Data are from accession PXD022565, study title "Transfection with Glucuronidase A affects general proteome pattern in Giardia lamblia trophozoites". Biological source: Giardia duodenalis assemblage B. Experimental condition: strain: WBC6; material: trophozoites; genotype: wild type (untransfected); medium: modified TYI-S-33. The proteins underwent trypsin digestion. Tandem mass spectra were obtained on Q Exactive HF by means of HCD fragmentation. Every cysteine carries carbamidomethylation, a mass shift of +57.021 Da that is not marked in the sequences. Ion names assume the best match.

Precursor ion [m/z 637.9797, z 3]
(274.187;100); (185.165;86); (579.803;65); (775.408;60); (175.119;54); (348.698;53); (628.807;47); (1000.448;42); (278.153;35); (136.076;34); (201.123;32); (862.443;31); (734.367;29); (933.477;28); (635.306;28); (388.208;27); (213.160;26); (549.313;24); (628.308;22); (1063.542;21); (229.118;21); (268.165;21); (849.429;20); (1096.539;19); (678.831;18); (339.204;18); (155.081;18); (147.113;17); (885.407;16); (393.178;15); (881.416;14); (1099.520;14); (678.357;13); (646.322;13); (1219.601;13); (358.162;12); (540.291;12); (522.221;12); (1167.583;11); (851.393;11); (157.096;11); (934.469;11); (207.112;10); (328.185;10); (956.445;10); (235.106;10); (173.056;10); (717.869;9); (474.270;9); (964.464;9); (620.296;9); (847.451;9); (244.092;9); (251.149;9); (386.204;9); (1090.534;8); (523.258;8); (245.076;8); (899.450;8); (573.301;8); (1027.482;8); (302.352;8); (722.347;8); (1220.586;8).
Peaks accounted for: y1 +R at 175.119; y4 +FLN at 549.313; y5 +E at 678.357; y6 +P at 775.408; y6(2+) at 388.208; y7 +S at 862.443; y8 +A at 933.477; y9 +Y at 1096.539; y10 +A at 1167.583; y13(2+) +PGL at 717.869; b2 +GD at 173.056; b3 +A at 244.092; int(PGL) at 268.165; int(PGLA) at 339.204; int(PGLAYA) at 573.301; imm. Y at 136.076
First choice: GDASFPGLAYASPEFLNR (very high)
Modifications: none
Elemental formula: C87H126N22O27
Error: +0.5 ppm
Intensity explained: 28%
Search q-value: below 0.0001
Stretches of unproven order: G1-D2, S4-F5, P6-L8, F15-N17
Probable second peptide in the scan: LVDLLHENELVLEDMK, 3+, precursor 637.34. Ions: y1 at 147.113; b2 at 213.160; y2 at 278.153; b3 at 328.185; y3 at 393.178; y4 at 522.221; y5 at 635.306; b9 at 1063.542